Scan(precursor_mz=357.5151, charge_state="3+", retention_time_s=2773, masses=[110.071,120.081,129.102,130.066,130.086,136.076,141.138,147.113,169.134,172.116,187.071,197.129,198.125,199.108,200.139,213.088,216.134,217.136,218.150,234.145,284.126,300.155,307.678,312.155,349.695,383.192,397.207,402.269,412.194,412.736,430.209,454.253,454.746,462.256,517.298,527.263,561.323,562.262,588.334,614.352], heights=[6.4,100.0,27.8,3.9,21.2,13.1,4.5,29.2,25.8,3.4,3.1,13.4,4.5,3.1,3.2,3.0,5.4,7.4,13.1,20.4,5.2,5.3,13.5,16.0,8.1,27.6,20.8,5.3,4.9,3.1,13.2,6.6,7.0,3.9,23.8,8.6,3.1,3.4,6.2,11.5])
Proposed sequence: KWDPFYSK - 99%
Modifications: none | Error: +0.2 ppm | Intensity explained: 53% | Backbone bonds with an ion: 5 of 7 | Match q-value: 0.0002 | Precursor neutral mass: 1069.523 Da
Marked peaks: y1 at 147.113 | y2 at 234.145 | y3 at 397.207 | y3(2+) at 199.108 | b3 at 430.209 | b4 at 527.263 | y1-H2O at 129.102 | y1-NH3 at 130.086 | y2-H2O at 216.134 | b3-H2O at 412.194 | int(DP) at 213.088 | immonium F at 120.081 | immonium Y at 136.076

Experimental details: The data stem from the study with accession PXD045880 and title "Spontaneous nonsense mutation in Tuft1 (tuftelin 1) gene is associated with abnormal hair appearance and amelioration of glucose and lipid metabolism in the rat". The sample analysed here came from Rattus norvegicus. Conditions of this sample: strain: BXH6 recombinant inbred; material: liver; genotype: Tuft1 nonsense mutant. Enzyme used for proteolysis: trypsin. Setup: Orbitrap Exploris 480, HCD.